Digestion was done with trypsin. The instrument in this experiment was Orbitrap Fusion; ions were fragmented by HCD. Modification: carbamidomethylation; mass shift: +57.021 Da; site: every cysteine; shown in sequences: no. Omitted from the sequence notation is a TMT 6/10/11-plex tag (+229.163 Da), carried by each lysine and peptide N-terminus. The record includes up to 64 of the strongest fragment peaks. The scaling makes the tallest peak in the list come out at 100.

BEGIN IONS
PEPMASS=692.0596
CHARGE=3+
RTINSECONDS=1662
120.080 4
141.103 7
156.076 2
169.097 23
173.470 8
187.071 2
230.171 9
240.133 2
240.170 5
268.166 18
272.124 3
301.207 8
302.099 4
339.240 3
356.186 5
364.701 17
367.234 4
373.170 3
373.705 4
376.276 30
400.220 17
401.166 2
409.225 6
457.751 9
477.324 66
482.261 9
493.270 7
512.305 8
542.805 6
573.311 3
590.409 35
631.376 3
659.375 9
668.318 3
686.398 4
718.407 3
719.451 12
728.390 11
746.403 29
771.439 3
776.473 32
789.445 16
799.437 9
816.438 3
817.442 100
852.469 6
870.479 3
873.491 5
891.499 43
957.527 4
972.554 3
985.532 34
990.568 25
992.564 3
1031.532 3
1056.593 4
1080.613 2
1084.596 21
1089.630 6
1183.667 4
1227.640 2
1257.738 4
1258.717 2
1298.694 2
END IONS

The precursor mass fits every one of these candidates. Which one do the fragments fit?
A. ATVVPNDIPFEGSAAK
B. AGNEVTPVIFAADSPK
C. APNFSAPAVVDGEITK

The answer is APNFSAPAVVDGEITK, option C. The b and y ions that match come to 2 for A, 2 for B and 18 for C.

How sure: firm
Peak assignments: 120.080: imm. F, 141.103: internal AP-28, 169.097: internal AP, 187.071: internal GE, 230.171: tag ion, 240.133: internal APA, 268.166: internal PAV, 272.124: internal VDG, 301.207: b1, 302.099: internal DGE, 367.234: internal PAVV, 376.276: y1, 401.166: internal VDGE, 477.324: y2, 482.261: internal PAVVD, 512.305: b3, 590.409: y3, 631.376: a4, 659.375: b4, 718.407: a5, 719.451: y4, 728.390: b5-18, 746.403: b5, 776.473: y5, 789.445: a6, 799.437: b6-18, 817.442: b6, 873.491: y6-18, 891.499: y6, 972.554: y7-18, 985.532: b8, 990.568: y7, 1084.596: b9, 1089.630: y8, 1183.667: b10, 1257.738: y10, 1298.694: b11